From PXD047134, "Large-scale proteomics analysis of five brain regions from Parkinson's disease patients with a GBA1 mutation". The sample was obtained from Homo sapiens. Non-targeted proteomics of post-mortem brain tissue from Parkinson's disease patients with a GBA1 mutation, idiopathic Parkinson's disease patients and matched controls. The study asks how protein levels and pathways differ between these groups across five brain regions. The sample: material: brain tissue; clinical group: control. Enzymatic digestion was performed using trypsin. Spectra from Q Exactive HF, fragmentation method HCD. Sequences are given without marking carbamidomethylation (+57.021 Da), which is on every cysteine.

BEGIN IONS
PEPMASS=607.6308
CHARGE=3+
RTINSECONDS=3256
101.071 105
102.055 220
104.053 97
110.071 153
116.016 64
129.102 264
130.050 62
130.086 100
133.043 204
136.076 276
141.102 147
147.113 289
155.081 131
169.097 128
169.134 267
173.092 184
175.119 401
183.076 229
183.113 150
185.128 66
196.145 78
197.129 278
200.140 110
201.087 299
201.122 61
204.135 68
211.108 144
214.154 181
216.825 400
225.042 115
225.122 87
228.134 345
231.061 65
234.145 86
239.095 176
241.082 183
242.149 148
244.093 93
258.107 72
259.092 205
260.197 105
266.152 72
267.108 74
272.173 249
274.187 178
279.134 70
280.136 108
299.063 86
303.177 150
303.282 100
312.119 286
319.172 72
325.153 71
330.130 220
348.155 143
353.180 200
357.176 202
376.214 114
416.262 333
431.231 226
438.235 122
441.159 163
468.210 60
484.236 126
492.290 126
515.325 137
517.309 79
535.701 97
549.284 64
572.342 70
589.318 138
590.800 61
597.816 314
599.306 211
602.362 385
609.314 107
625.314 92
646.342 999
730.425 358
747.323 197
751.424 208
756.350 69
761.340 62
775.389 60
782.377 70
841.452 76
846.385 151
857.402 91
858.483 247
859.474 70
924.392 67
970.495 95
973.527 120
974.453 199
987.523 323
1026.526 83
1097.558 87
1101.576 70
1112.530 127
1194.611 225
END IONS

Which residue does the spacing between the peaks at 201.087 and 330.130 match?
A residue mass of 129.043, that of glutamate (E), matches the observed gap of 129.043.

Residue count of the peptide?
18 residues in total.

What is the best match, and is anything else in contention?
1) EAEEAPPASSTPHVVGSR (firm)

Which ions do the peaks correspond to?
y(13)++: 646.34
y(1): 175.12
y(12)++: 597.82
b(2): 201.09
b(3)-H2O: 312.12
b(2)-H2O: 183.08
y(12): 1194.61
b(3): 330.13
a(1): 102.06
y(7): 751.42
int PPAS: 353.18
a(2): 173.09
b(4)-H2O: 441.16
immonium H: 110.07
y(7)++: 376.21
y(11): 1097.56
y(10): 1026.53
y(5): 517.31
y(3): 319.17
int APP: 266.15
y(11)++: 549.28

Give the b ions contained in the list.
b2 and b3.

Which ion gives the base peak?
That's y(13)++ at m/z 646.342, in other words the last 13 residues (PPASSTPHVVGSR), charge 2+.

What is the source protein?
Mitochondrial potassium channel ATP-binding subunit (ABCB8, Q9NUT2), residues 114 to 131.